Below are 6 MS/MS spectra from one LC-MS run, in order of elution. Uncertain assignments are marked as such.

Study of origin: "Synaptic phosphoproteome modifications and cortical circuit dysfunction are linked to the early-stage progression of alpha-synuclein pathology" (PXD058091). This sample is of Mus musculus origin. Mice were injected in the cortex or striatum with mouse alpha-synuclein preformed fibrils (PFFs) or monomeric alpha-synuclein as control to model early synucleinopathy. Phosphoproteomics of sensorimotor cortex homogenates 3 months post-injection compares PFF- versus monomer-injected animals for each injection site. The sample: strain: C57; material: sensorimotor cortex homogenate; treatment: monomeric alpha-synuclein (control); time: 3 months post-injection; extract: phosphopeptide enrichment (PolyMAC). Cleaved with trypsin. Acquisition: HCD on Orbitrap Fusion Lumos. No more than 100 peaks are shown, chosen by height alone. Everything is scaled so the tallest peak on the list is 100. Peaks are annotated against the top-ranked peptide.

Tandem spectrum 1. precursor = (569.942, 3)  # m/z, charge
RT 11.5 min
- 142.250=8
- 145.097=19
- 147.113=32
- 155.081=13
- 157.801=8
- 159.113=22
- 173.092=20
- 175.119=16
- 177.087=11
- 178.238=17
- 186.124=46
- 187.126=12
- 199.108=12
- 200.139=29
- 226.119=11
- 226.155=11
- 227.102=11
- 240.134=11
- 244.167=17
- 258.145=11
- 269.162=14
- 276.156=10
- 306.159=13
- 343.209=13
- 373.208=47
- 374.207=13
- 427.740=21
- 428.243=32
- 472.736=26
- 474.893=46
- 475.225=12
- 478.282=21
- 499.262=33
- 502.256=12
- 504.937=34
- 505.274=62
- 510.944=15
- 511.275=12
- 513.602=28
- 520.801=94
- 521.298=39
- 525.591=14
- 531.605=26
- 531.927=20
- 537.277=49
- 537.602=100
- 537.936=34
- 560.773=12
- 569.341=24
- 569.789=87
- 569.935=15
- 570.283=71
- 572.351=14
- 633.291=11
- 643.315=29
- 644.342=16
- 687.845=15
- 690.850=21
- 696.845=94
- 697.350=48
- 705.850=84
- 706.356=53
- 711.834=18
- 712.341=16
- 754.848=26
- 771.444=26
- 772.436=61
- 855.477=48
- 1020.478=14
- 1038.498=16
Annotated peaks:
* 147.113 = y1
* 200.139 = b2
* 240.134 = b3-17
* 258.145 = y2-18
* 276.156 = y2
* 373.208 = y3
* 502.256 = y4
* 505.274 = y8^2
* 537.277 = p-98^3
* 705.850 = y13-98^2
* 706.356 = y13-98^2 13C
* 754.848 = y13^2
Leading candidate: AKGSTSS[Phospho]TRLHEPEK
Posterior probability: 30%
Other possibilities: AKGS[Phospho]TSSTRLHEPEK (30%); AKGST[Phospho]SSTRLHEPEK (15%); AKGSTS[Phospho]STRLHEPEK (10%)

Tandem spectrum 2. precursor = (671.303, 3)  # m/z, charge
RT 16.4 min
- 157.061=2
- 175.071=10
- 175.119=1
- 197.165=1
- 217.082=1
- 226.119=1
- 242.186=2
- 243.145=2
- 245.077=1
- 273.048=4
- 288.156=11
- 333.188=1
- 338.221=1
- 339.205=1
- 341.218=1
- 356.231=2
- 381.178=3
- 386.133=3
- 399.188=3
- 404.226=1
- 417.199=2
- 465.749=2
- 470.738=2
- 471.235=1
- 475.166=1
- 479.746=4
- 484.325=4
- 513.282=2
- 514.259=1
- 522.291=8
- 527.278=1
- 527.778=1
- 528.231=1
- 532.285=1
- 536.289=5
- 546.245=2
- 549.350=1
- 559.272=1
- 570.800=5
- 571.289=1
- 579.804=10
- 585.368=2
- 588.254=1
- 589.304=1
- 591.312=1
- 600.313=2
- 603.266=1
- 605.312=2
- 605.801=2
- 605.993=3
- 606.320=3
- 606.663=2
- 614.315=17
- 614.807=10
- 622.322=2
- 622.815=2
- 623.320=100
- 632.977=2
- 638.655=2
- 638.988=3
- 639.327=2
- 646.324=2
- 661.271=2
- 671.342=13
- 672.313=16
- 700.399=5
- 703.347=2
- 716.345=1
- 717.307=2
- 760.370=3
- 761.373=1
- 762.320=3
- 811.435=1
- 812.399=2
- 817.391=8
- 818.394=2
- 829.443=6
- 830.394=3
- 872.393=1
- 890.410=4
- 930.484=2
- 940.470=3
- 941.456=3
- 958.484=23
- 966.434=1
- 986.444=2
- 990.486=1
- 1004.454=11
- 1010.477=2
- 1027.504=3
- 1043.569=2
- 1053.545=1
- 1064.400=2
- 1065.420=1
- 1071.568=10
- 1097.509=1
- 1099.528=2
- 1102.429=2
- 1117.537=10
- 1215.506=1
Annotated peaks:
* 175.119 = y1
* 333.188 = y3
* 404.226 = y4
* 532.285 = y6
* 571.289 = y7-18
* 589.304 = y7
* 646.324 = y8
* 703.347 = y9
* 760.370 = y10
* 761.373 = y10 13C
* 817.391 = y11
* 818.394 = y11 13C
* 930.484 = y12
* 1064.400 = b10-18
Leading candidate: AAEEARGS[Phospho]ETLGGGGGGAAGTR
Posterior probability: 65%
Other possibilities: AAEEARGSET[Phospho]LGGGGGGAAGTR (25%)
Source protein: Sodium- and chloride-dependent GABA transporter 3 (Slc6a11, P31650)

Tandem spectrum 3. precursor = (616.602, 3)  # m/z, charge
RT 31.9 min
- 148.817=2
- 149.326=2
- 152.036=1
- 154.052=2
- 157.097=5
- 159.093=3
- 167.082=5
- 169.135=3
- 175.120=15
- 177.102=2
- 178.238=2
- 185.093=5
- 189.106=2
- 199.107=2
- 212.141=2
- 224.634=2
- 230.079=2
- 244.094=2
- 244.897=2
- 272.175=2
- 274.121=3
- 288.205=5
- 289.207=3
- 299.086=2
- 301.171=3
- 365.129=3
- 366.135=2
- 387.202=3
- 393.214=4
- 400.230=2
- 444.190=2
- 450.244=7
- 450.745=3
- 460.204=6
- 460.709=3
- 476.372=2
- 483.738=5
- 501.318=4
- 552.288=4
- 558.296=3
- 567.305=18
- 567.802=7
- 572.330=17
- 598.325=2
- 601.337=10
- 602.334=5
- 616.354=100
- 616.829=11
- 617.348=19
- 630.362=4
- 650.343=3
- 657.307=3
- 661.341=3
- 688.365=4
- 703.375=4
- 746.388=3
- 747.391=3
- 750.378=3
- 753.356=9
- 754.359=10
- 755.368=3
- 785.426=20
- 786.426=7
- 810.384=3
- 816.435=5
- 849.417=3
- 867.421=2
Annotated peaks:
* 175.120 = y1
* 301.171 = y5^2
* 393.214 = y7^2
* 601.337 = y5
* 688.365 = y6
* 785.426 = y7
* 786.426 = y7 13C
Leading candidate: TS[Phospho]SKESS[Phospho]PVPSPTLDR
Posterior probability: 25%
Other possibilities: TSSKES[Phospho]S[Phospho]PVPSPTLDR (20%); TSS[Phospho]KESS[Phospho]PVPSPTLDR (20%); T[Phospho]SSKESS[Phospho]PVPSPTLDR (10%)

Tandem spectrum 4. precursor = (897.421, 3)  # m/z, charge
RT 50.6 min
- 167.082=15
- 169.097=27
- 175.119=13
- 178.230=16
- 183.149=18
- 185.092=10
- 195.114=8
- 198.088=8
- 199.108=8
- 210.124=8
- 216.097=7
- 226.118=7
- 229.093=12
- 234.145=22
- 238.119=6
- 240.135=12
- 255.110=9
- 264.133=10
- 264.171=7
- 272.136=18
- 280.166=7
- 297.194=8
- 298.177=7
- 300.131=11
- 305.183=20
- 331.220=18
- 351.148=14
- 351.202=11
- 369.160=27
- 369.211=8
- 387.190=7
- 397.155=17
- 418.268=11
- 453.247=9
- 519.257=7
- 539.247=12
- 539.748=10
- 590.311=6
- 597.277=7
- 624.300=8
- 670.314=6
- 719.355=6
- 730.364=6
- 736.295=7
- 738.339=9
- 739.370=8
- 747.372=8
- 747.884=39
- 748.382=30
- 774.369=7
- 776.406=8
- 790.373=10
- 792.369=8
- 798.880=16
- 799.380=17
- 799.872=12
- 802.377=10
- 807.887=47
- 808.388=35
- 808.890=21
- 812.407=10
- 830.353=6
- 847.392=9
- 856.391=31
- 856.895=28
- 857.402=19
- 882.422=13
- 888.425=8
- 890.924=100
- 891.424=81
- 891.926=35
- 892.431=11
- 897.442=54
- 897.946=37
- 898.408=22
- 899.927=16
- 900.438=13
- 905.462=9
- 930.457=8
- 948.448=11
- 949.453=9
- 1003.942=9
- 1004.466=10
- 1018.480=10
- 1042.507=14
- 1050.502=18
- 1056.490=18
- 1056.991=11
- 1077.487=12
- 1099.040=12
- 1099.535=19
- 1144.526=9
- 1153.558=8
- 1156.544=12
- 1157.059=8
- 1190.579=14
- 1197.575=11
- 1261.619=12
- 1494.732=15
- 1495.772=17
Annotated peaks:
* 169.097 = b2
* 175.119 = y1
* 264.171 = b3-18
* 280.166 = int PIS-18
* 298.177 = int PIS
* 331.220 = y2
* 351.202 = b4-18
* 369.211 = b4
* 597.277 = y11^2
* 798.880 = y15-18^2
* 799.380 = y15-18^2 13C
* 807.887 = y15^2
* 808.388 = y15^2 13C
* 808.890 = y15^2 13C2
* 812.407 = b8
* 830.353 = y7-17
* 847.392 = y7
* 890.924 = y17-98^2
* 891.424 = y17-98^2 13C
* 891.926 = y17-98^2 13C2
* 892.431 = y17-98^2 13C3
* 948.448 = y8
* 949.453 = y8 13C
Leading candidate: APISLSQDPS[Phospho]PPLNGSTTSC[Carbamidomethyl]GPDRR
Posterior probability: 80%
Other possibilities: -

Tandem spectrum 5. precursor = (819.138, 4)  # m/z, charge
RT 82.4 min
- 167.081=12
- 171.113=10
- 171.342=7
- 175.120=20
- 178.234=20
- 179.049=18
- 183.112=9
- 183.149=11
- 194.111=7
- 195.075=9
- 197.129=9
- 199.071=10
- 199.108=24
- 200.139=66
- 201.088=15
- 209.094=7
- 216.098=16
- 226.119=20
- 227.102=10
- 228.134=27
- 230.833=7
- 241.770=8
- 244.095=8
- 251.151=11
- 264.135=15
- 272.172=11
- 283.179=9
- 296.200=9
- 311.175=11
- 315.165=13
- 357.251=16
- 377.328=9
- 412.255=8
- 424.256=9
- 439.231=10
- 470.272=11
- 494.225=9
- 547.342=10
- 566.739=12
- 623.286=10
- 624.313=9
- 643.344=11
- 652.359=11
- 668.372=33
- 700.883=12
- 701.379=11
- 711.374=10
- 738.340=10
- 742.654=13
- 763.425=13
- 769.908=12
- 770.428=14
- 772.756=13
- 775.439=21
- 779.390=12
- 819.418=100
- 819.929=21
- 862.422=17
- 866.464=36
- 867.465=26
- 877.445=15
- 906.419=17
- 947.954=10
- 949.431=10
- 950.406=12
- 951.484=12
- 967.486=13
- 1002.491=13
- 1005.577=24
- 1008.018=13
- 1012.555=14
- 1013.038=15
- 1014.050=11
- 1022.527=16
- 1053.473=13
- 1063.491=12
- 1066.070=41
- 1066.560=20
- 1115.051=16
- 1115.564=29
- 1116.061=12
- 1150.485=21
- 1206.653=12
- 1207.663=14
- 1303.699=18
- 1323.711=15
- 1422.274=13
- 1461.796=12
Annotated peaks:
* 167.081 = b2-98
* 175.120 = y1
* 470.272 = y4
* 643.344 = y13-18^2
* 652.359 = y13^2
* 668.372 = y6
* 700.883 = y14^2
* 701.379 = y14^2 13C
* 866.464 = y8
* 867.465 = y8 13C
* 1022.527 = y21^2
* 1066.070 = y22^2
* 1206.653 = y12
* 1207.663 = y12 13C
* 1303.699 = y13
Leading candidate: S[Phospho]PGAFDMSGVGGSLAESVGSPPPAATPTPTPPTR
Posterior probability: 75%
Other possibilities: SPGAFDMSGVGGSLAESVGS[Phospho]PPPAATPTPTPPTR (5%)

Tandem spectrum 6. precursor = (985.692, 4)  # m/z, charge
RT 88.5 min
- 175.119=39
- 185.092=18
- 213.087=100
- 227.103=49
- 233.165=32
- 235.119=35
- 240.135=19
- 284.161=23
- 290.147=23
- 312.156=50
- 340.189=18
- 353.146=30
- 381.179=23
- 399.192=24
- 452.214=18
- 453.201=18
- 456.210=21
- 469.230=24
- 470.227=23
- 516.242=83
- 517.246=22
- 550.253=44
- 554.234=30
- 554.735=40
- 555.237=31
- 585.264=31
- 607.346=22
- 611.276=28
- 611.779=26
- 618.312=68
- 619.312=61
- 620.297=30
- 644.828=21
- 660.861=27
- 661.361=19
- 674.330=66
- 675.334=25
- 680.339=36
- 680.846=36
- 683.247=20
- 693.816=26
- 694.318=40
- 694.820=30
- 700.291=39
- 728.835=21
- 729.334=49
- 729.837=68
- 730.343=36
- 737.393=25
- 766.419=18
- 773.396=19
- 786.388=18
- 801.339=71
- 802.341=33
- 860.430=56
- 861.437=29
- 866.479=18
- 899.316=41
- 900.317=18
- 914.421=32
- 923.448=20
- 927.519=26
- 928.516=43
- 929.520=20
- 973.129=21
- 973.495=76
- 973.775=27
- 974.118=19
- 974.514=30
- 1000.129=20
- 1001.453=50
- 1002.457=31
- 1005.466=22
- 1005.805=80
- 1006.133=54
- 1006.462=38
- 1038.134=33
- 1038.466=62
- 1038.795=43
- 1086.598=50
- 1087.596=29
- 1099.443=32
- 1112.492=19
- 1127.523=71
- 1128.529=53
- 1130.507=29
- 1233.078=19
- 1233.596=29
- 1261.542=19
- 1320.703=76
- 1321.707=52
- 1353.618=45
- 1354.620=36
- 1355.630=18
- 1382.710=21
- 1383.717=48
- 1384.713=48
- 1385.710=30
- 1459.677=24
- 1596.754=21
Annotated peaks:
* 175.119 = y1
* 233.165 = a2
* 660.861 = y11^2
* 661.361 = y11^2 13C
* 674.330 = y5
* 675.334 = y5 13C
* 773.396 = y6
* 860.430 = y7
* 861.437 = y7 13C
* 1086.598 = y9
* 1087.596 = y9 13C
* 1130.507 = y21^2
* 1261.542 = b25-98^2
* 1320.703 = y11
* 1321.707 = y11 13C
Leading candidate: FLPDVS[Phospho]APPPEEPHSDSEGAGS[Phospho]GAQPHLLSVPELC[Carbamidomethyl]R
Posterior probability: 35%
Other possibilities: FLPDVS[Phospho]APPPEEPHSDS[Phospho]EGAGSGAQPHLLSVPELC[Carbamidomethyl]R (30%); FLPDVS[Phospho]APPPEEPHS[Phospho]DSEGAGSGAQPHLLSVPELC[Carbamidomethyl]R (10%); FLPDVSAPPPEEPHS[Phospho]DS[Phospho]EGAGSGAQPHLLSVPELC[Carbamidomethyl]R (5%)